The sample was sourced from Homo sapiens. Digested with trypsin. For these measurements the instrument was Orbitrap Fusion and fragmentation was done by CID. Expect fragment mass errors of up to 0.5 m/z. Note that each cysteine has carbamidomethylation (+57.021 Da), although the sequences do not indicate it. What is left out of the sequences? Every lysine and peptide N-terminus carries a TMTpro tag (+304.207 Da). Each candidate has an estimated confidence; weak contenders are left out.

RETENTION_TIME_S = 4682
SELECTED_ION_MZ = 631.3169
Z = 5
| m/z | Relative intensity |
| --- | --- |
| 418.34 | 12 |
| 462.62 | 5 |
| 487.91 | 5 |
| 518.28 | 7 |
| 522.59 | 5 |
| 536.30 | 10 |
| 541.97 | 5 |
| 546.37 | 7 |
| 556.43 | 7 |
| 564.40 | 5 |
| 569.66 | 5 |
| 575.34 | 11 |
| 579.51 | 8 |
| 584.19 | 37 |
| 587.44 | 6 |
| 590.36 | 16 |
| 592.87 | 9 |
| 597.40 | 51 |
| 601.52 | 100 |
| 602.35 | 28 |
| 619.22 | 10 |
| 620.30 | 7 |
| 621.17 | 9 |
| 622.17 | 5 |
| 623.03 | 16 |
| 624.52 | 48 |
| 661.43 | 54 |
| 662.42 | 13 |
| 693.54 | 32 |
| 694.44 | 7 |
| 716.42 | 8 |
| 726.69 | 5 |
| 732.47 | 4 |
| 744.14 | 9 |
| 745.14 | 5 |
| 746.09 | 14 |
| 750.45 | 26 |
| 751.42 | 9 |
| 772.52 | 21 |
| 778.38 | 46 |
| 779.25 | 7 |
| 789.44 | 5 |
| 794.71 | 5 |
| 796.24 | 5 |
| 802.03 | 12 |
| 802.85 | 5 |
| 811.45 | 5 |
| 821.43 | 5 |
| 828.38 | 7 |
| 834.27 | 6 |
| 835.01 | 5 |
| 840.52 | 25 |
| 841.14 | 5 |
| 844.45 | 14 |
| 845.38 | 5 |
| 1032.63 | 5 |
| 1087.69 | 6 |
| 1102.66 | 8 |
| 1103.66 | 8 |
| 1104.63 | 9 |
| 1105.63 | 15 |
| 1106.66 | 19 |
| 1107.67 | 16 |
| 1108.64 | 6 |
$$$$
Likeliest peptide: GSSVDAPPRPCHTTPDSQFGTEHVLR, probability 95%
Formula: C128[13C]7H211N39[15N]2O44S
Explained intensity: 27%
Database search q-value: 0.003
Protein match: Extended synaptotagmin-1 (ESYT1, Q9BSJ8)
Neutral mass: 3151.548 Da
Annotated peaks:
  811.45 y7
  693.54 y12^2+
  744.14 y13^2+ +T
  661.43 y17^3+
  746.09 y19^3+ +PR
  778.38 y20^3+ +P
  802.03 y21^3+ +A
  536.30 b3 +GSS
  750.45 b5 +VD
  821.43 b6 +A
  590.36 b14^3+
  518.28 b3-18
  751.42 b5 iso1